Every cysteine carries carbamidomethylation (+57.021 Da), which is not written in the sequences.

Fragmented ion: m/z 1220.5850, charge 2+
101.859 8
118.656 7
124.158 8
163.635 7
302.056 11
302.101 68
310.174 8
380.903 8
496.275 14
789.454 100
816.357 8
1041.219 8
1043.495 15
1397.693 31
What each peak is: y2 +YK = 310.174; y4 +SV = 496.275; y7 +PPV = 789.454; y13 = 1397.693; b7 = 816.357; b9 +QV = 1043.495
Candidates:
1. DLIDCQAQVGSSVYDPPVSVYK (0.60)
Measured neutral mass: 2439.155 Da

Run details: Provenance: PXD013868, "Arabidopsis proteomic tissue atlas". Derived from Arabidopsis thaliana. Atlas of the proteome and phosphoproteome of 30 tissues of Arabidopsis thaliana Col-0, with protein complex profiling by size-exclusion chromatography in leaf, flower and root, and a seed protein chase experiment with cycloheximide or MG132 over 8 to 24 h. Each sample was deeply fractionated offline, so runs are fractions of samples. Protease used: trypsin. Instrument = Q Exactive HF; fragmentation = HCD.